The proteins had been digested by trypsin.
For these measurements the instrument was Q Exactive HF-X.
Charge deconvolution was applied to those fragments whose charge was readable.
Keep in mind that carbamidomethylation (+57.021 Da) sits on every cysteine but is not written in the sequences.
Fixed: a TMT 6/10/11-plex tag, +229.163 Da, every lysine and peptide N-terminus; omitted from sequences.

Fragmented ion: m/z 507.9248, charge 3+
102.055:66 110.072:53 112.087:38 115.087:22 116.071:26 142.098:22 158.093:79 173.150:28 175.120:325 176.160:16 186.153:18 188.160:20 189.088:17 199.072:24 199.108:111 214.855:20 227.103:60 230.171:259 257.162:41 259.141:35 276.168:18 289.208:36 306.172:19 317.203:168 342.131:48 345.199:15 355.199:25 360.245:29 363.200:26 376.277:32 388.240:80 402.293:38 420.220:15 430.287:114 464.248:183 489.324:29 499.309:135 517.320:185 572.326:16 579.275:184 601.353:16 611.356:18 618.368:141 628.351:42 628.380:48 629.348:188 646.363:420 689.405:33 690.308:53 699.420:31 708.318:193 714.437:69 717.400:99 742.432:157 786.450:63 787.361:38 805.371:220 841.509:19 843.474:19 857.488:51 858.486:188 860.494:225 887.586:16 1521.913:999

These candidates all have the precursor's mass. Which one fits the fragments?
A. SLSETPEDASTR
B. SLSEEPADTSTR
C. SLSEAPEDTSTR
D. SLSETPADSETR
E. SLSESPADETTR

C, namely SLSEAPEDTSTR. Count the b and y ions that match: 7 for A, 9 for B, 12 for C, 6 for D and 6 for E.

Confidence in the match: 0.99
Labelled peaks: 102.055 (immonium E) | 112.087 (immonium R-NH3) | 158.093 (y1-NH3) | 175.120 (y1) | 189.088 (int. TS) | 199.108 (int. PE-CO) | 227.103 (int. PE) | 230.171 (whole tag) | 259.141 (y2-NH3) | 276.168 (y2) | 289.208 (a1) | 317.203 (b1) | 342.131 (int. PED) | 363.200 (y3) | 402.293 (a2) | 430.287 (b2) | 464.248 (y4) | 489.324 (a3) | 499.309 (b3-H2O) | 517.320 (b3) | 579.275 (y5) | 618.368 (a4) | 628.351 (b4-H2O) | 646.363 (b4) | 689.405 (a5) | 690.308 (y6-H2O) | 708.318 (y6) | 717.400 (b5) | 787.361 (y7-H2O) | 805.371 (y7)